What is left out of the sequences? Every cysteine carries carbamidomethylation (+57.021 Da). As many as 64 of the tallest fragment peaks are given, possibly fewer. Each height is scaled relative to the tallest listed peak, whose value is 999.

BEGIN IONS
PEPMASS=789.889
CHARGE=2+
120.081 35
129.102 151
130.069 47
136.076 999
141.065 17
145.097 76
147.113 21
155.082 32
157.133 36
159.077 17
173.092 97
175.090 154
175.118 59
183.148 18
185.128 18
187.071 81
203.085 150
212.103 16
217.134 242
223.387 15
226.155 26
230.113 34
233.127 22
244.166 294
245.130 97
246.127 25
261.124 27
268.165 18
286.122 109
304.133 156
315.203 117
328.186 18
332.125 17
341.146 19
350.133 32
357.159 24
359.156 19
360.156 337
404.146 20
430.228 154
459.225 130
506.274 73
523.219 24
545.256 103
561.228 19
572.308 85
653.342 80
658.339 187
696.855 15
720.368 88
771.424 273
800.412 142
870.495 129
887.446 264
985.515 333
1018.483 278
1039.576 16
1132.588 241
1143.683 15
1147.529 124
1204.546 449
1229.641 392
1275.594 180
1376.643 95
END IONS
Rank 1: ADYPFDVLIDDAPK [99%]
Mods: none; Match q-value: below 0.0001; Precursor neutral mass: 1577.763 Da
Explained peaks: 147.113: y1 | 244.166: y2 | 315.203: y3 | 430.228: y4 | 545.256: y5 | 658.339: y6 | 771.424: y7 | 870.495: y8 | 985.515: y9 | 1132.588: y10 | 1229.641: y11 | 696.855: y12^2 | 187.071: b2 | 350.133: b3 | 129.102: y1-H2O | 226.155: y2-H2O | 332.125: b3-H2O | 159.077: a2 | 217.134: internal PF-CO | 233.127: internal YP-CO | 245.130: internal PF | 261.124: internal YP | 328.186: internal DVL | 360.156: internal PFD | 459.225: internal PFDV | 523.219: internal DYPF | 572.308: internal PFDVL | 120.081: imm(F) | 136.076: imm(Y)

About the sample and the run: The sample was taken from Nitrososphaera viennensis EN76. Experimental condition: strain: EN76; material: cells; treatment: copper limitation (TETA chelator); time: 13 days; extract: TRIzol protein extract. Cleaved with trypsin. The instrument used was Q Exactive Plus. Multiply charged fragments may be listed at their singly charged m/z, since the data were charge-deconvoluted.